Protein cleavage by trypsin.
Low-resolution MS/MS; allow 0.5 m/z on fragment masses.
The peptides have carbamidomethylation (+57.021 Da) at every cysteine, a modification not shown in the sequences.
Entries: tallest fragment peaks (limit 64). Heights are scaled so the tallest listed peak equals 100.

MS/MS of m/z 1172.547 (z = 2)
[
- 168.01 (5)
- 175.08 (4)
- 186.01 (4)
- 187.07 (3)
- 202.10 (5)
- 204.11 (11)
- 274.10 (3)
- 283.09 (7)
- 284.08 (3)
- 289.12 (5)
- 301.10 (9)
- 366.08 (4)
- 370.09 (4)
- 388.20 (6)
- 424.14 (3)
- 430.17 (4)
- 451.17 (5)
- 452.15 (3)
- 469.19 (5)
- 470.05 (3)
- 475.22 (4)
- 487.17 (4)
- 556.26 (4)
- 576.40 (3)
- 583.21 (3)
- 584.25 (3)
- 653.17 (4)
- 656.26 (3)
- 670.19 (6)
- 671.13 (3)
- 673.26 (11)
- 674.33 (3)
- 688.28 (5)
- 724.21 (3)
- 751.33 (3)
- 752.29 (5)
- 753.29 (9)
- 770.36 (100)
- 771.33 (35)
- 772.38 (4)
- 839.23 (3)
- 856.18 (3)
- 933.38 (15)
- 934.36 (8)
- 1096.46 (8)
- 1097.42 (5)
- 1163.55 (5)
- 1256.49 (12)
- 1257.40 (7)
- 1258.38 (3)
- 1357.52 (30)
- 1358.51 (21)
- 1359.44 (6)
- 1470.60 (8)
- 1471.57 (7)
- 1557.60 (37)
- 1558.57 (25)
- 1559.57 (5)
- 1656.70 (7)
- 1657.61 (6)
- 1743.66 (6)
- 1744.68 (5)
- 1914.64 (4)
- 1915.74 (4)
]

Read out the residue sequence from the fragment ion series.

Converting the precursor at m/z 1172.547 (2+) to neutral mass gives 2343.079 Da.

y series, reading in from the C-terminus, initial value water plus a proton (19.018):
y1 175.08: +156.06 = R
y2 289.12: +114.04 = N
y3 388.20: +99.08 = V
y4 475.22: +87.02 = S
y5 576.40: +101.18 = T
y6 673.26: +96.86 = P
y7 770.36: +97.10 = P
y8 933.38: +163.02 = Y
y9 1096.46: +163.08 = Y
y10 1256.49: +160.03 = C(+57.02)
y11 1357.52: +101.03 = T
y12 1470.60: +113.08 = L/I
y13 1557.60: +87.00 = S
y14 1656.70: +99.10 = V
y15 1743.66: +86.96 = S
Final y -> MH+: 600.43 = residues not identified by this step

b series, N-terminal residue first, counted from a proton (1.007):
b2 202.10: +201.09 = a gap, perhaps N + S
b3 301.10: +99.00 = V
b4 430.17: +129.07 = E
b5 487.17: +57.00 = G
b7 688.28: +201.11 = a gap, perhaps N + S

Between the cleavages of b 487.17 and y 1743.66, by the precursor mass: 114.26 = N

Sequence with mass gaps: <gap 201.09>VEGNSVSLTCYYPPTSVNR. L = Leu or Ile.

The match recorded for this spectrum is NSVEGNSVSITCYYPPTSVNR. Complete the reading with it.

NS weighs 201.075, for the gap of 201.09.
The whole peptide comes to 2343.080 Da, against 2343.079 measured.

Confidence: 0.99
Marked peaks: y1 (175.08); b2 (202.10); b3-H2O (283.09); y2 (289.12); b3 (301.10); y3-H2O (370.09); y3 (388.20); b4 (430.17); b5-H2O (469.19); y4 (475.22); b5 (487.17); y5 (576.40); b6-H2O (583.21); y6-NH3 (656.26); b7-H2O (670.19); y6 (673.26); y6 iso1 (674.33); b7 (688.28); y7-H2O (752.29); y7-NH3 (753.29); y7 (770.36); y7 iso1 (771.33); b9-H2O (856.18); y8 (933.38); y8 iso1 (934.36); y9 (1096.46); y9 iso1 (1097.42); prec-H2O²⁺ (1163.55); y10 (1256.49); y10 iso1 (1257.40); y11 (1357.52); y11 iso1 (1358.51); y12 (1470.60); y12 iso1 (1471.57); y13 (1557.60); y13 iso1 (1558.57); y14 (1656.70); y14 iso1 (1657.61); y15 (1743.66); y15 iso1 (1744.68)